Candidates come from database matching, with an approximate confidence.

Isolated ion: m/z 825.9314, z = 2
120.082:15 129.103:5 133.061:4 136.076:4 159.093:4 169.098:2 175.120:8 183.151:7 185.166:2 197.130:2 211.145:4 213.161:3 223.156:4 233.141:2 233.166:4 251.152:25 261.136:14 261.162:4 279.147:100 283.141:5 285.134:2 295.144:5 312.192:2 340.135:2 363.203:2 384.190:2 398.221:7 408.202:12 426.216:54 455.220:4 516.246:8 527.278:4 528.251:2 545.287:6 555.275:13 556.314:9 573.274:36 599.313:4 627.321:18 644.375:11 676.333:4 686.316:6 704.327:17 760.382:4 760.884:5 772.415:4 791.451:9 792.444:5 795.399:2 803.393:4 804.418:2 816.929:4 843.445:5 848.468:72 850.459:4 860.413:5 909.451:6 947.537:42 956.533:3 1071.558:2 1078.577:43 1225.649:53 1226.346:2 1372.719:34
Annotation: y1 +R 175.120; y3 +TS 363.203; y6 +APL 644.375; y7 +F 791.451; y8 +G 848.468; y9 +V 947.537; y10 +M 1078.577; y11 +F 1225.649; y12 +F 1372.719; b2 +(fo)-LH 279.147; b3 +F 426.216; b5 +FM 704.327; b6 +V 803.393; b7 +G 860.413; y5-NH3 556.314; b2-H2O 261.136; b3-H2O 408.202; b4-H2O 555.275; b5-H2O 686.316; a2 251.152; a3 398.221; a5 676.333; parent-H2O²⁺ 816.929; AP internal 169.098; PL-CO internal 183.151; PL internal 211.145; HF internal 285.134; FF internal 295.144; PLT internal 312.192; imm. F 120.082
ID: (fo)-LHFFMVGFAPLTSR - fairly high, 85%
Modified residues: formylation on the N-terminus; Chemical formula: C79H115N19O18S; Intensity explained: 77%; Cleavages seen: 9 of 13; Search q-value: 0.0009; Observed mass: 1649.848 Da

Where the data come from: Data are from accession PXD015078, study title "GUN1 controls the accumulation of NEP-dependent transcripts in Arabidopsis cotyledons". This one is from Arabidopsis thaliana. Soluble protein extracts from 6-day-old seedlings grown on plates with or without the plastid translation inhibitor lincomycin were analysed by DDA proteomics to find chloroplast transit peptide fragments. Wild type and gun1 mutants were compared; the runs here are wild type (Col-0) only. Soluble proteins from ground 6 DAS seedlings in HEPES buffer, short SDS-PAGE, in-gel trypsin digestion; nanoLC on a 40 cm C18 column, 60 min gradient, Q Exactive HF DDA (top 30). Conditions of this sample: strain: Col-0; genotype: wild type; material: seedlings (cotyledons); treatment: lincomycin; time: 6 days after sowing; extract: soluble protein fraction. The digesting enzyme was trypsin.